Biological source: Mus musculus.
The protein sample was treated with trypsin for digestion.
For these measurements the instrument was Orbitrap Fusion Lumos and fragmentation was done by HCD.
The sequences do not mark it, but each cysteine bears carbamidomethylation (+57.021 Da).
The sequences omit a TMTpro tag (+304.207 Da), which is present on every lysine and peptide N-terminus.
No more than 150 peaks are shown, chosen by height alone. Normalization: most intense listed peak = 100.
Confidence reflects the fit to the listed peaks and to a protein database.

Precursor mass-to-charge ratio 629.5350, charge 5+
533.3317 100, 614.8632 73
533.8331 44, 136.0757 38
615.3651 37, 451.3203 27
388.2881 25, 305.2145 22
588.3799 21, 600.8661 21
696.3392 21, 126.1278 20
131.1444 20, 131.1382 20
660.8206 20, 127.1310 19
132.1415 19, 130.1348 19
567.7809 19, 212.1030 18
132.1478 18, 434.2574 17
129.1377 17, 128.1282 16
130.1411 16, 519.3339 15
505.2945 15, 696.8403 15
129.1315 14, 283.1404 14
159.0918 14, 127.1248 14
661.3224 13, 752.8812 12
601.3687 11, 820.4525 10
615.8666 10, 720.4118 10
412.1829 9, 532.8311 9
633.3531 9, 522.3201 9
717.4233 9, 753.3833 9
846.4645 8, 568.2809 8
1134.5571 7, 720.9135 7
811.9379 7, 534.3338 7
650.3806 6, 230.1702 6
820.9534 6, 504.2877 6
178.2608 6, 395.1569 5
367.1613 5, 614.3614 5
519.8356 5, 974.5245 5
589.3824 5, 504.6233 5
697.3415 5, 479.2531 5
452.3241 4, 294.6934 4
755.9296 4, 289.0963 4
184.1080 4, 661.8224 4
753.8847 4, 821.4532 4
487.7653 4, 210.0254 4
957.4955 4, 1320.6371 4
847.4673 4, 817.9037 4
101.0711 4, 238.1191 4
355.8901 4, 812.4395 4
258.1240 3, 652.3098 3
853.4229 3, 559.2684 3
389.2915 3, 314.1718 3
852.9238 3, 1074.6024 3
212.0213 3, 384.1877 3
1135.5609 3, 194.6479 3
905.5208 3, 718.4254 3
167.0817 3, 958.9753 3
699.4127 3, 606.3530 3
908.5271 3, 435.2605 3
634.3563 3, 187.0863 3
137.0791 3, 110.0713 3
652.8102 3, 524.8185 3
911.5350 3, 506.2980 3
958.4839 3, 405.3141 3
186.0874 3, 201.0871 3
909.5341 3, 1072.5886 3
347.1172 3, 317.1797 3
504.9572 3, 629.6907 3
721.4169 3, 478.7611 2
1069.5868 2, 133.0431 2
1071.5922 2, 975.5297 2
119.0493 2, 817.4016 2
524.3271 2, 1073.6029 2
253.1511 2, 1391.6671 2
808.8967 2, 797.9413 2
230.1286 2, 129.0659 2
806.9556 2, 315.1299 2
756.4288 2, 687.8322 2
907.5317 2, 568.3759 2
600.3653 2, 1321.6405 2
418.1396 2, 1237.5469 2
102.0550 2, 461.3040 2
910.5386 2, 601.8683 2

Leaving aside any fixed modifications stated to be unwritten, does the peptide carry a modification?
Nope.

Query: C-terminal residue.
Lysine (K)

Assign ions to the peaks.
451.3203 = y1; 588.3799 = y2; 294.6934 = y2++; 717.4233 = y3; 846.4645 = y4; 974.5245 = y5; 487.7653 = y5++; 1134.5571 = y6; 567.7809 = y6++; 1320.6371 = y7; 660.8206 = y7++; 1391.6671 = y8; 696.3392 = y8++; 752.8812 = y9++; 817.4016 = y10++; 852.9238 = y11++; 434.2574 = b1; 505.2945 = b2; 633.3531 = b3; 533.3317 = b4++; 614.8632 = b5++; 720.4118 = b7++; 755.9296 = b8++; 820.4525 = b9++; 699.4127 = y3-H2O; 957.4955 = y5-NH3; 478.7611 = y5-H2O++; 479.2531 = y5-NH3++; 559.2684 = y6-NH3++; 652.3098 = y7-NH3++; 687.8322 = y8-NH3++; 808.8967 = y10-NH3++; 524.3271 = b4-H2O++; 524.8185 = b4-NH3++; 606.3530 = b5-NH3++; 811.9379 = b9-NH3++; 184.1080 = PN-CO internal; 186.0874 = NA internal; 201.0871 = AE internal; 212.1030 = PN internal; 230.1286 = AW-CO internal; 258.1240 = AW internal; 283.1404 = PNA internal; 289.0963 = CQ internal; 314.1718 = AEL internal; 315.1299 = NAE internal; 347.1172 = WC internal; 412.1829 = PNAE internal; 418.1396 = CQE internal; 101.0711 = imm Q; 102.0550 = imm E; 110.0713 = imm H; 133.0431 = imm C(cam); 136.0757 = imm Y; 159.0918 = imm W; 305.2145 = cleaved tag; 126.1278 = tag reporter; 127.1248 = tag reporter; 127.1310 = tag reporter; 128.1282 = tag reporter; 129.1315 = tag reporter; 129.1377 = tag reporter; 130.1348 = tag reporter; 130.1411 = tag reporter; 131.1382 = tag reporter; 131.1444 = tag reporter; 132.1415 = tag reporter; 132.1478 = tag reporter; 137.0791 = imm Y isotope; 435.2605 = b1 isotope; 452.3241 = y1 isotope; 506.2980 = b2 isotope; 533.8331 = b4++ isotope; 534.3338 = b4++ 2nd isotope; 568.2809 = y6++ isotope; 589.3824 = y2 isotope; 615.3651 = b5++ isotope; 615.8666 = b5++ 2nd isotope; 634.3563 = b3 isotope; 652.8102 = y7-NH3++ isotope; 661.3224 = y7++ isotope; 661.8224 = y7++ 2nd isotope; 696.8403 = y8++ isotope; 697.3415 = y8++ 2nd isotope; 718.4254 = y3 isotope; 720.9135 = b7++ isotope; 721.4169 = b7++ 2nd isotope; 753.3833 = y9++ isotope; 753.8847 = y9++ 2nd isotope; 756.4288 = b8++ isotope; 812.4395 = b9-NH3++ isotope; 817.9037 = y10++ isotope; 820.9534 = b9++ isotope; 821.4532 = b9++ 2nd isotope; 847.4673 = y4 isotope; 853.4229 = y11++ isotope; 975.5297 = y5 isotope; 1135.5609 = y6 isotope; 1321.6405 = y7 isotope

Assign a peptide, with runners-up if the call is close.
EAQKYPNAELAWCQEEHK (confident, 99%)